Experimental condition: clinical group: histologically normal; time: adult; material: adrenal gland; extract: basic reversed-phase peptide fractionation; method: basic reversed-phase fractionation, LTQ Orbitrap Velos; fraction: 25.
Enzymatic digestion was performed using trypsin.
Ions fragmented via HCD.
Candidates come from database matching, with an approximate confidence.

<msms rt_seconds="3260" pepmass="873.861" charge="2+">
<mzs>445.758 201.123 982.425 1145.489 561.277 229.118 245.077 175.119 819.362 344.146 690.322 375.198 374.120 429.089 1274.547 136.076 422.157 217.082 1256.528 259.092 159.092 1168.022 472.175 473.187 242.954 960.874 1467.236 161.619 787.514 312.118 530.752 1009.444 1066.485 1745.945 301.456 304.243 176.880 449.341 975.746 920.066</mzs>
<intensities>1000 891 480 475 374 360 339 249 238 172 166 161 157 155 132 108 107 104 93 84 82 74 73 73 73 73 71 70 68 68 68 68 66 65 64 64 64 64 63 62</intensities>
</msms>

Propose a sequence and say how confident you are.
DLDEEYYEEWAER [99%]

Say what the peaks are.
y1+: 175.119
y3+: 375.198
y4+: 561.277
y5+: 690.322
y6+: 819.362
y7+: 982.425
y8+: 1145.489
b2+: 229.118
b3+: 344.146
b4+: 473.187
y9-H2O+: 1256.528
a2+: 201.123
internal DE-CO: 217.082
internal DE: 245.077
internal EE: 259.092
internal DEE: 374.120
internal EEY: 422.157
immonium Y: 136.076
immonium W: 159.092

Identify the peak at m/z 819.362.
The ion at m/z 819.362 is y6+, corresponding to the last 6 residues (EEWAER), charge 1+.

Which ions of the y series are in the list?
y1, y3, y4, y5, y6, y7 and y8.